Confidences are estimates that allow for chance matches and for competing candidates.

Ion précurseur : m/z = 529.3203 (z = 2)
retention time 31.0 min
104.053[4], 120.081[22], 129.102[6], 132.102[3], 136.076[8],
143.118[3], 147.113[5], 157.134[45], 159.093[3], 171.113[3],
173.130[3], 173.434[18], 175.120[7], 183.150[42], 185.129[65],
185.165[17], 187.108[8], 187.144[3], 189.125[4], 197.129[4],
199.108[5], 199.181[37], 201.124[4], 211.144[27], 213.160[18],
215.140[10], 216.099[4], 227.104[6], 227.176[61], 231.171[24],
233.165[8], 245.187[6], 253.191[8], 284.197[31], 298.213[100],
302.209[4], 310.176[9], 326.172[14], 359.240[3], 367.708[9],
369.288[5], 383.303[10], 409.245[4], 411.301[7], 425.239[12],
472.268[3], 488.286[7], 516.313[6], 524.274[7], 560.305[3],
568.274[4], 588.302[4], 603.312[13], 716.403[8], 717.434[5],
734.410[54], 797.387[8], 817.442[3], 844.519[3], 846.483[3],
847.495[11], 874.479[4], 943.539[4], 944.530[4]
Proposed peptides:
  LPLPIDVYK (99%)
Precursor error: +3.9 ppm
Share of listed intensity explained: 26%
Neutral mass: 1056.626 Da
Order taken from the database: L1-P2, P4-I5
Explained peaks:
mz,ion
129.102,y1-H2O
136.076,immonium Y
147.113,y1
183.150,a2
211.144,b2
310.176,y2
326.172,int. PID
367.708,y6²⁺
409.245,y3
425.239,int. PIDV
524.274,y4
588.302,int. PIDVY
716.403,y6-H2O
734.410,y6
847.495,y7

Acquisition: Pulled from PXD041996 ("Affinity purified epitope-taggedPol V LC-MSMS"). The sample material stems from Arabidopsis thaliana. The sample: strain: T87 cell line; material: cultured cells; genotype: stably expressing 3xFLAG-10xHis-NRPE1 and GFP; extract: anti-FLAG affinity purified Pol V complex; medium: JPL3 medium. Proteolytic enzyme: trypsin. Instrument: Q Exactive, HCD.